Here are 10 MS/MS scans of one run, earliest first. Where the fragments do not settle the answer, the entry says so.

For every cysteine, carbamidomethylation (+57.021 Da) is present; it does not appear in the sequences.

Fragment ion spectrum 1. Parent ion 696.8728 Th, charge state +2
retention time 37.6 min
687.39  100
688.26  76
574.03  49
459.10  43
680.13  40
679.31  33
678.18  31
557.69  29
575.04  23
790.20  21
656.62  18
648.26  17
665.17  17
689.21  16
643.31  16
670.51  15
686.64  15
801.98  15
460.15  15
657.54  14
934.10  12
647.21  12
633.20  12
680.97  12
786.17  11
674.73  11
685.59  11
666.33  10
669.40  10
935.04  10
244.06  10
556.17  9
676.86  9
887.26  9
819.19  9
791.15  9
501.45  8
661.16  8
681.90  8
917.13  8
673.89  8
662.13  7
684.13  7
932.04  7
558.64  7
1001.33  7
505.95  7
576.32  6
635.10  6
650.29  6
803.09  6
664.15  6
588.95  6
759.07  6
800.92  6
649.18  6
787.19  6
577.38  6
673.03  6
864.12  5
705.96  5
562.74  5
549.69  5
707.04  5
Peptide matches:
#1 YDLNTVIN(deam)SKPK (0.90)
Neutral mass: 1391.731 Da
Matched peaks: y2 = 244.06; y4 = 459.10; y4 iso1 = 460.15; b4 = 505.95; y10^2 = 557.69; y5 = 574.03; y5 iso1 = 575.04; b5-18 = 588.95; b6 = 705.96; y7 = 786.17; y7 iso1 = 787.19; b7 = 819.19; y8 = 887.26; b8-17 = 917.13; b8 = 934.10; y9 = 1001.33

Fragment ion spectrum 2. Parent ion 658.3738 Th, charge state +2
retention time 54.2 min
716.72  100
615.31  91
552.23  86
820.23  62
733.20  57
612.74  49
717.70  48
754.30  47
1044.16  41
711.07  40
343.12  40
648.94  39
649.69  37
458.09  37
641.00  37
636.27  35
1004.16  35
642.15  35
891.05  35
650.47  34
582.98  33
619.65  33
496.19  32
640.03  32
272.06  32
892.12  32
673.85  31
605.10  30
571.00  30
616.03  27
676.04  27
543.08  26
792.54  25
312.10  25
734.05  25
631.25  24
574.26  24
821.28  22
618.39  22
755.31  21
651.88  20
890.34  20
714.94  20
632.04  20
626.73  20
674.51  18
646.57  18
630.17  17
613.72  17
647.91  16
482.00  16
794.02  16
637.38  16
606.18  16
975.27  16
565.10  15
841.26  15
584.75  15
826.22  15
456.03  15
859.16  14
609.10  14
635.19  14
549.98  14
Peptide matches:
#1 LVVIASGAFN(deam)APR (0.98)
Neutral mass: 1314.733 Da
Matched peaks: y2 = 272.06; b3 = 312.10; y3 = 343.12; y4 = 458.09; b5 = 496.19; y11^2 = 552.23; b6-18 = 565.10; b6 = 582.98; y5 = 605.10; y5 iso1 = 606.18; b7 = 640.03; precursor-18^2 = 648.94; y6 = 676.04; b8 = 711.07; y7 = 733.20; y7 iso1 = 734.05; y8 = 820.23; y8 iso1 = 821.28; y9 = 891.05; y10 = 1004.16; b11 = 1044.16

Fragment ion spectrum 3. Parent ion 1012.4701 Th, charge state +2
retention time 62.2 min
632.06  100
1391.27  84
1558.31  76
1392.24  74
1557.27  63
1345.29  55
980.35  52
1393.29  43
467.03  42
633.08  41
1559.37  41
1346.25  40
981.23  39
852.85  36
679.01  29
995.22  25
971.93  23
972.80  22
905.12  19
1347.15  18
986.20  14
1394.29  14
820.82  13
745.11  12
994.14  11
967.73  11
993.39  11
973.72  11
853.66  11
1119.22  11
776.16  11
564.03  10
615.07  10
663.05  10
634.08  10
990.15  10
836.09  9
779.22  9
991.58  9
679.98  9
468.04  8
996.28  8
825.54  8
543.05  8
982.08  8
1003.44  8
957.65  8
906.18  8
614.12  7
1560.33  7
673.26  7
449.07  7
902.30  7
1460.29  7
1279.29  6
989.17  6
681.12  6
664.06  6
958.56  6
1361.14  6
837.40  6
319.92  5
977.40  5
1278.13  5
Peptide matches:
#1 YGVM(ox)PDPETLEIVN(deam)CAAK (0.95)
Neutral mass: 2022.926 Da
Matched peaks: b3 = 319.92; b4 = 467.03; b4 iso1 = 468.04; y5 or b5 = 564.03; y6 = 663.05; y12^2 = 673.26; b6 = 679.01; b6 iso1 = 679.98; y7 or b7 = 776.16; y14^2 = 779.22; y15^2 = 852.85; y16^2 = 902.30; b8 or y8 = 905.12; b9-17 = 989.17; precursor-18^2 = 1003.44; b10 or y10 = 1119.22; y12 = 1345.29; y12 iso1 = 1346.25; b12 = 1361.14; y14 = 1557.27

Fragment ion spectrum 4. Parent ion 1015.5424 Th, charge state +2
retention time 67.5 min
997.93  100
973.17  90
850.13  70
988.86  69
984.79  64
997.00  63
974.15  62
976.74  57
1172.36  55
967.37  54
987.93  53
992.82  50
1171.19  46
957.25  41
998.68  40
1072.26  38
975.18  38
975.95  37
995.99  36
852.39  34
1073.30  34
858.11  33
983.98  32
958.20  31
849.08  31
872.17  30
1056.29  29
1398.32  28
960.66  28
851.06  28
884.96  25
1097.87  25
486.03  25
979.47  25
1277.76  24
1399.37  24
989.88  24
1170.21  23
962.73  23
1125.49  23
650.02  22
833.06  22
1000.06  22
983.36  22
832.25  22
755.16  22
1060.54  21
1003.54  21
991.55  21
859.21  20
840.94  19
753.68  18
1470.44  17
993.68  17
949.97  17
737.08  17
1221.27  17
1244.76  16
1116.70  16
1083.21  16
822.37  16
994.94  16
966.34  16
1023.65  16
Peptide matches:
#1 M(ox)LLDAAGGIVVTNDGNAILR at M+1 (0.50)
#2 MLLDASGGIVVTNDGNAILR at M+1 (0.10)
Another sequence also explains some of the peaks.
Neutral mass: 2029.070 Da (M+1 peak)
Matched peaks (first sequence): b9 = 858.11; b9 iso1 = 859.21; y8 = 872.17; y18^2 = 884.96; b10 = 957.25; b10 iso1 = 958.20; y9 = 973.17; y9 iso1 = 974.15; b11 = 1056.29; y10 = 1072.26; y11 = 1171.19; y14 = 1398.32; y14 iso1 = 1399.37

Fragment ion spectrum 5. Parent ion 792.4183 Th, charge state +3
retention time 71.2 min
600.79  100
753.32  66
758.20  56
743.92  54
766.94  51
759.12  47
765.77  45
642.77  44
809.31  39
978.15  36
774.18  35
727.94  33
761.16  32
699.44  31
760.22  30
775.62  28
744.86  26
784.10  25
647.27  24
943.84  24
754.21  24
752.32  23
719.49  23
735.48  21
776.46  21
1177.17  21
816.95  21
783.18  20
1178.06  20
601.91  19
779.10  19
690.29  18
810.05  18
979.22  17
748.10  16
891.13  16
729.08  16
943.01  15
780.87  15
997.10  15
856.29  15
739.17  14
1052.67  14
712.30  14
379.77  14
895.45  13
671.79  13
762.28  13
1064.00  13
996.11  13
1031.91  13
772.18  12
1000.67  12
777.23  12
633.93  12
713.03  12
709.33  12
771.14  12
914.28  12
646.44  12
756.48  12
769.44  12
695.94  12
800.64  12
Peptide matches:
#1 NSLYIQEHADIIGYPIYLPR (0.65)
Neutral mass: 2374.233 Da
Matched peaks: y6^2 = 379.77; b11^2 = 642.77; y12^2 = 695.94; b12^2 = 699.44; b13^2 = 727.94; y6 = 758.20; b14^2 = 809.31; b16^2 = 914.28; y8 = 978.15; y8 iso1 = 979.22; b17^2 = 996.11; b18^2 = 1052.67

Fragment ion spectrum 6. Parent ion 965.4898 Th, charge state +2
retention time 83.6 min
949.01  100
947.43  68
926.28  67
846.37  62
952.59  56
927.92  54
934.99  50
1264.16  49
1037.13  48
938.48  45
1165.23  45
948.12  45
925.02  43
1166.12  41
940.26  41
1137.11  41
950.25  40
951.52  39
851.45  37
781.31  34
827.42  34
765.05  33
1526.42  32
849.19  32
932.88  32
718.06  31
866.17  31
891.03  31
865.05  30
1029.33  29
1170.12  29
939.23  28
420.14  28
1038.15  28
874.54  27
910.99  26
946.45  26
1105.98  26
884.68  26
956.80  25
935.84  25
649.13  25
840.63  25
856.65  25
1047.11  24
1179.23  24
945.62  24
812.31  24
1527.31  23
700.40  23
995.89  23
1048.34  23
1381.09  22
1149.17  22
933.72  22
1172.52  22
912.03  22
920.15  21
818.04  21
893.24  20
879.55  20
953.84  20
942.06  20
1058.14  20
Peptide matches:
#1 YLQNFVQATFNALSADK (0.80)
Neutral mass: 1928.965 Da
Matched peaks: y4 = 420.14; b5-17 = 649.13; y7 = 718.06; b6 = 765.05; y15^2 = 827.42; y8 = 865.05; b7 = 893.24; y10 = 1037.13; y10 iso1 = 1038.15; b9-18 = 1047.11; y11 = 1165.23; y11 iso1 = 1166.12; y12 = 1264.16

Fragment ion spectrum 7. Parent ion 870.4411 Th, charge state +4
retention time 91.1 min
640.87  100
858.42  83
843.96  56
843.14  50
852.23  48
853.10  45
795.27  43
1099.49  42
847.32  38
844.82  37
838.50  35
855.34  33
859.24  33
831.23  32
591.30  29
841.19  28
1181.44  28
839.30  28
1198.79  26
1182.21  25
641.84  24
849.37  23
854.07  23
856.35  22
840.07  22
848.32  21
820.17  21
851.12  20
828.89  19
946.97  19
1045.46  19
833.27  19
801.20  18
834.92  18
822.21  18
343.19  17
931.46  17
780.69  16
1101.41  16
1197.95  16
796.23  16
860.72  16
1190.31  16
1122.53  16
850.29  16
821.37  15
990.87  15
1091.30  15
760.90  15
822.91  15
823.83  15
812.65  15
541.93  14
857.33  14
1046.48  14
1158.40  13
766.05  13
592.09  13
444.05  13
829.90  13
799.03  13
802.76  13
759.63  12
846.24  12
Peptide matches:
#1 YRPGVPILSVVVPVLSTDSFDWTCTDETPAR at M+1 (0.90)
Neutral mass: 3477.735 Da (M+1 peak)
Matched peaks: y3 = 343.19; b10^2 = 541.93; b12^2 = 640.87; b15^2 = 795.27; b18^2 = 946.97; b19^2 = 990.87; y19^2 = 1099.49; y21^2 = 1198.79

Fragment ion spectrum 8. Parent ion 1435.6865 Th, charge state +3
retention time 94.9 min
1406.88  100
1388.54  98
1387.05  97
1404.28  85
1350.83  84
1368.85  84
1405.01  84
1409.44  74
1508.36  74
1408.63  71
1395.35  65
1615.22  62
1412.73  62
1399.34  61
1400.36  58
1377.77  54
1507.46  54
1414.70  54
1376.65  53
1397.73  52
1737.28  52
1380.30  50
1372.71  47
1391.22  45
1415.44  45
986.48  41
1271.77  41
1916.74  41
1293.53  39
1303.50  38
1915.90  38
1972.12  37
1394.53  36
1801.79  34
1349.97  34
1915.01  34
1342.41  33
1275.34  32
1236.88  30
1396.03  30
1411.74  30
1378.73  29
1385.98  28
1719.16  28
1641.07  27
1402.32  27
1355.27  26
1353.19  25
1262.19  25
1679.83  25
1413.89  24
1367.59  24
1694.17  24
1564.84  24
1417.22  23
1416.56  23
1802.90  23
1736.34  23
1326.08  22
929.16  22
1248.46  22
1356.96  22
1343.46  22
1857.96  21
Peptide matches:
#1 M(ox)DVIDLEDETIDAEILNSMAVTNEHFQTALGQSNPSALR at M+1 (0.30)
#2 M(ox)DVIDLEDETIDAEILNSMAVTN(deam)EHFQTALGQSNPSALR (0.25)
#3 M(ox)DVIDLEDETIDAEILNSMAVTNEHFQTALGQSN(deam)PSALR (0.10)
#4 M(ox)DVIDLEDETIDAEILNSMAVTNEHFQ(deam)TALGQSNPSALR (0.10)
The 1 Da shift has two readings: isotope or deamidation.
Neutral mass: 4304.038 Da (M+1 peak)
Matched peaks (first sequence): b23^2 = 1275.34; y24^2 = 1293.53; b25^2 = 1408.63; y26^2 = 1414.70; y30^2 = 1615.22; y32^2 = 1737.28; y33^2 = 1801.79; y34^2 = 1857.96; y36^2 = 1972.12

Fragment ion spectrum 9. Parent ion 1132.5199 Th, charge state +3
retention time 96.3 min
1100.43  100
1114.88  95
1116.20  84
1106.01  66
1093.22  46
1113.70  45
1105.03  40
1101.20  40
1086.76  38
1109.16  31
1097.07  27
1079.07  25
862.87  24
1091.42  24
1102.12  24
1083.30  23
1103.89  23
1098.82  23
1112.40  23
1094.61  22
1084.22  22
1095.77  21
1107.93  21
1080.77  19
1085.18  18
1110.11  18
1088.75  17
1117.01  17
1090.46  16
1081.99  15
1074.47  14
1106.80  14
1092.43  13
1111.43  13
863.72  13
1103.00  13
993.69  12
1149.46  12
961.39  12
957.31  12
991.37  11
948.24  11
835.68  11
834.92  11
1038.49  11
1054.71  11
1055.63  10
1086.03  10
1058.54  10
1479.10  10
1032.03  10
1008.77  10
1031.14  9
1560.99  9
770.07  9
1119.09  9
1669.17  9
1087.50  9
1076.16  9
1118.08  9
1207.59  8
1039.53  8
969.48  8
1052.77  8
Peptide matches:
#1 M(ox)SFEEQDLTSDISGLGPFELEALQDWEYK at M+2 (0.30)
Neutral mass: 3394.538 Da (M+2 peak)
Matched peaks: b15^2 = 835.68; y14^2 = 862.87; y16^2 = 948.24; y17^2 = 991.37; y8 = 1052.77; y19^2 = 1106.01; y20^2 = 1149.46

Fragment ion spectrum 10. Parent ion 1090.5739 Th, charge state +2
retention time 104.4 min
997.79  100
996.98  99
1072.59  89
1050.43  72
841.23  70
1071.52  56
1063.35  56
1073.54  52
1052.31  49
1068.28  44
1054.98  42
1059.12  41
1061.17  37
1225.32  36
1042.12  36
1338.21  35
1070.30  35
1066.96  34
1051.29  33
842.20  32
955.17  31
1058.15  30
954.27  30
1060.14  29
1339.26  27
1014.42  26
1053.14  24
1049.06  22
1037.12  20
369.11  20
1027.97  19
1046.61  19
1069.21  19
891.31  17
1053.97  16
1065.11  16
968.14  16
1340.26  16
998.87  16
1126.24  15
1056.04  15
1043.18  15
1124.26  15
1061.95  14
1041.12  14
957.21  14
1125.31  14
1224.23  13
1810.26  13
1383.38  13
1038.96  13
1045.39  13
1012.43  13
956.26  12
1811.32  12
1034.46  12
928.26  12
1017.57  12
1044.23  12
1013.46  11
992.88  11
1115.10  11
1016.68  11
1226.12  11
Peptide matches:
#1 DAPGGPWQFVGLLPLFDPPR at M+1 (0.40)
#2 TLREAIRDPGDFLLSDFSK (0.15)
Another sequence also explains some of the peaks.
Neutral mass: 2179.133 Da (M+1 peak)
Matched peaks (first sequence): y3 = 369.11; y7 = 841.23; y7 iso1 = 842.20; y15^2 = 891.31; a9 = 928.26; y8 = 954.27; y18^2 = 996.98; b10-18 = 1037.12; y10 = 1124.26; b12 = 1225.32; b13 = 1338.21; b13 iso1 = 1339.26

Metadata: Protease used: trypsin. How were the ions fragmented? By CID. Fragment m/z values are accurate only to about 0.5.